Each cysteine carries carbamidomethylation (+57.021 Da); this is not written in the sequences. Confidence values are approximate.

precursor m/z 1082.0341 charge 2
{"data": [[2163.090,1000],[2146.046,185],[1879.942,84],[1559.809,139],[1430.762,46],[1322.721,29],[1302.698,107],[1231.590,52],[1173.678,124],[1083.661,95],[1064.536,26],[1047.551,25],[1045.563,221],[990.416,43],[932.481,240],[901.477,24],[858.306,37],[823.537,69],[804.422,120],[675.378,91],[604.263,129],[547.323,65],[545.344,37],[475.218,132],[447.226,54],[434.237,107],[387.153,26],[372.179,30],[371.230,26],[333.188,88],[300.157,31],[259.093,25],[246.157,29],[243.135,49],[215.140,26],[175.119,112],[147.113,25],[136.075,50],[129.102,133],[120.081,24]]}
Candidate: (-17.03)-QSYLEEQEKLQEQITSAR
How sure: 99%
Next best: none in contention
PTMs: cyclisation to pyroglutamate on the N-terminus; Chemical formula: C92H147N25O35; Calculated mass: 2162.0491 Da; Bonds covered: 15 of 17; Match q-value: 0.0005; Source protein: Mg-protoporphyrin IX chelatase (LOC100826370, I1H168); Residues whose order the peaks leave open: Q1-Y3
Annotated peaks:
932.481  y8
1045.563  y9
1559.809  y13
475.218  b4
604.263  b5
1173.678  y10
804.422  y7
175.119  y1
434.237  y4
1302.698  y11
675.378  y6
333.188  y3
547.323  y5
447.226  a4
1231.590  b10
136.075  imm(Y)
243.135  int. LE
1430.762  y12
990.416  b8
372.179  int. LEE
246.157  y2
387.153  int. EEQ
215.140  int. IT
371.230  int. EKL
259.093  int. EE
901.477  y15²⁺

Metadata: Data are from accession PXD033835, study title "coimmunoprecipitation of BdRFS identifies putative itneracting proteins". The origin of the sample is Brachypodium distachyon. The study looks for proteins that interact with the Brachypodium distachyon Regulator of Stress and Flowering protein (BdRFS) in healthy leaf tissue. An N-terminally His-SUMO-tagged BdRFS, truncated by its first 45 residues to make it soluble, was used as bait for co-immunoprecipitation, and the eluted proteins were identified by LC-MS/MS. Recorded for this sample: material: leaf; health: healthy; extract: co-immunoprecipitation eluate, in-gel trypsin digest. The enzyme used for digestion was trypsin. Spectra from Q Exactive HF. The software merged each recognised isotope cluster into one peak at charge 1.